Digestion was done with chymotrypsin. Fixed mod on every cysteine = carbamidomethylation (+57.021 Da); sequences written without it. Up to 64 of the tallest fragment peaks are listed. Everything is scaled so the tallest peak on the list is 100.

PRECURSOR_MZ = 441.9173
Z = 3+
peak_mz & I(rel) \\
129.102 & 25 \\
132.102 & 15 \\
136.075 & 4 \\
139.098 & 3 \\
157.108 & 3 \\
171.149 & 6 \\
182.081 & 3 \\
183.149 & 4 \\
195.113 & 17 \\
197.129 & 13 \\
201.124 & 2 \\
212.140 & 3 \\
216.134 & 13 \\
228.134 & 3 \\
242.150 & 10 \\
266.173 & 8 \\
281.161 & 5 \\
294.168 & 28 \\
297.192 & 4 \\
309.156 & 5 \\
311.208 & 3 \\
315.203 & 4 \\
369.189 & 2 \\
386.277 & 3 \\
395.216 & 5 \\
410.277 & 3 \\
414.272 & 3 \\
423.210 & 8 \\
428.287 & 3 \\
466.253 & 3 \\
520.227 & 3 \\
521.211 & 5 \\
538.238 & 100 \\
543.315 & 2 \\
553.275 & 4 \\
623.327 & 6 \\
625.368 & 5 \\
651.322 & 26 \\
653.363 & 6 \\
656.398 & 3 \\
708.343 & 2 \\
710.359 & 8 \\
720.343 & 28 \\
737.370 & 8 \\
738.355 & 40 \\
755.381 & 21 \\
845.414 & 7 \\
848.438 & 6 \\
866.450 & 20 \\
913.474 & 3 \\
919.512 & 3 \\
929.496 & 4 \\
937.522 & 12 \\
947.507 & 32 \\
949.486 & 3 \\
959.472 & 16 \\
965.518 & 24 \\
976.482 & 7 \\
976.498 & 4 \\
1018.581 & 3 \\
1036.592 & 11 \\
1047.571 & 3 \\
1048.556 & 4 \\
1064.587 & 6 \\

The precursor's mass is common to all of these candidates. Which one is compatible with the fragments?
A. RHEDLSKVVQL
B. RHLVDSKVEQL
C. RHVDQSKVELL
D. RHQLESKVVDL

Answer: A

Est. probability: 0.99
Ion assignments: 132.102 [y1] | 201.124 [internal LS] | 216.134 [internal SK] | 228.134 [internal VQ] | 242.150 [y2-H2O] | 266.173 [a2] | 294.168 [b2] | 297.192 [internal SKV-H2O] | 315.203 [internal SKV] | 395.216 [a3] | 414.272 [internal SKVV] | 423.210 [b3] | 428.287 [internal LSKV] | 520.227 [b4-H2O] | 521.211 [b4-NH3] | 538.238 [b4] | 623.327 [a5] | 651.322 [b5] | 656.398 [y6-NH3] | 710.359 [a6] | 720.343 [b6-H2O] | 738.355 [b6] | 848.438 [b7-H2O] | 866.450 [b7] | 937.522 [a8] | 947.507 [b8-H2O] | 965.518 [b8] | 1036.592 [a9] | 1064.587 [b9]